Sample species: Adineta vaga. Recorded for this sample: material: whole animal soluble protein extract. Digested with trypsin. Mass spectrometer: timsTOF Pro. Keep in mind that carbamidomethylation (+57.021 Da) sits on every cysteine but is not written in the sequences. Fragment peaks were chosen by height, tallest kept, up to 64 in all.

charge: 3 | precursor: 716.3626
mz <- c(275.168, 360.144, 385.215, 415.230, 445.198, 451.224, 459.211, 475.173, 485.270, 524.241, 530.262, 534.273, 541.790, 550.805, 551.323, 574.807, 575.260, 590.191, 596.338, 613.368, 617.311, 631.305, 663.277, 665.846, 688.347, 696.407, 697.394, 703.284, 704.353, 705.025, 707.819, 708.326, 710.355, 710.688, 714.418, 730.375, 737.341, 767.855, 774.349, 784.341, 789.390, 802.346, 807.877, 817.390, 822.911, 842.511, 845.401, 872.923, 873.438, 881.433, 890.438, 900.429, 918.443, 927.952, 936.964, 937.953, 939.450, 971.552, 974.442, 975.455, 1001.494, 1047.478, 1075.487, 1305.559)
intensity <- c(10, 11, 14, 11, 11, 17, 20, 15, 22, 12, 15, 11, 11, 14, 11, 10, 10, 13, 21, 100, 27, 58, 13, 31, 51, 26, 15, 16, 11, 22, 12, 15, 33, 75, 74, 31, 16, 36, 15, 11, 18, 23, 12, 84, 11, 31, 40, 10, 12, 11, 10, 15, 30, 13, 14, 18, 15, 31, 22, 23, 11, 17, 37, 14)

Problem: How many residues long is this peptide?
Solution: 18 residues long.

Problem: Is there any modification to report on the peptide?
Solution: Negative.

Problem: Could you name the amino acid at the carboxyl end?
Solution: Lysine, written K.

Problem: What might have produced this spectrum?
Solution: IRSEMAETEEEKTPLQQK (prob. 0.99)

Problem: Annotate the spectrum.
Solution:
* 275.168 = y2 +QK
* 613.368 = y5 +PLQ
* 714.418 = y6 +T
* 842.511 = y7 +K
* 971.552 = y8 +E
* 550.805 = y9^2 +E
* 665.846 = y11^2 +TE
* 730.375 = y12^2 +E
* 939.450 = y16^2
* 617.311 = b5
* 688.347 = b6 +A
* 817.390 = b7 +E
* 918.443 = b8 +T
* 1047.478 = b9 +E
* 524.241 = b9^2
* 1305.559 = b11 +EE
* 767.855 = b13^2 +KT
* 872.923 = b15^2 +PL
* 936.964 = b16^2 +Q
* 596.338 = y5-17
* 696.407 = y6-18
* 697.394 = y6-17
* 541.790 = y9-18^2
* 900.429 = b8-18
* 708.326 = b12-18^2
* 807.877 = b14-17^2
* 927.952 = b16-18^2
* 789.390 = a7
* 890.438 = a8
* 710.355 = prec-18^3
* 710.688 = prec-17^3
* 360.144 = internal-ETE

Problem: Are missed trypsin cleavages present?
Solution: The chain stayed uncut after R2 and K12, which makes 2.

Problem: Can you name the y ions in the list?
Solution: y2, y5, y6, y7, y8, y9, y11, y12 and y16.

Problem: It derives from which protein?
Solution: Calcium-transporting ATPase (OXD698_LOCUS11895, A0A818U447, Adineta steineri), residues 255 to 272 (shared; other genes: 3).